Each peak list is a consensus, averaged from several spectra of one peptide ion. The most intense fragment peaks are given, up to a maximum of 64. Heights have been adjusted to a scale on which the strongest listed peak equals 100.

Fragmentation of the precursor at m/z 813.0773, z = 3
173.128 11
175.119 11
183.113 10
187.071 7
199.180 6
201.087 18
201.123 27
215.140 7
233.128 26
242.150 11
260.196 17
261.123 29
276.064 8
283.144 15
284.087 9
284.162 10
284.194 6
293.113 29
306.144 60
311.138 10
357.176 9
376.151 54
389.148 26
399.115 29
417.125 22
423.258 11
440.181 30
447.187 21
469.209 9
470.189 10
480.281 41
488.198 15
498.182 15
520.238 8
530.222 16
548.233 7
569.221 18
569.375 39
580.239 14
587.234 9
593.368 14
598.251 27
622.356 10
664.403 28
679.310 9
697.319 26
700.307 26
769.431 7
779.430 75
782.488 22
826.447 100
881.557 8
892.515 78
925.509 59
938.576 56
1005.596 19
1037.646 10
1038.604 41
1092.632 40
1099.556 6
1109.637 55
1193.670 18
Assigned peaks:
260.20 y2
423.26 y3
480.28 y4
593.37 y5
664.40 y6
779.43 y7
892.52 y8
1005.60 y9
1092.63 y10
1193.67 y11
306.14 b3
469.21 b4
598.25 b5
697.32 b6
580.24 b5-H2O
679.31 b6-H2O
242.15 int(ALG)
357.18 int(DALG)
376.15 int(PYD)
440.18 int(FYE)
447.19 int(PYDA)
548.23 int(PYDAT)
First choice: SAFYEVPYDATTSLLDALGYIK (99%)
PTMs: none | Elemental formula: C114H169N23O36 | Theoretical neutral mass: 2436.2101 Da | Intensity explained: 42% | Bond coverage: 14 of 21 | Source protein: Fumarate reductase iron-sulfur subunit (frdB, P0AC47) | Protein's organism: Escherichia coli

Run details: The sample material stems from Escherichia coli. Note that fragmentation was by HCD.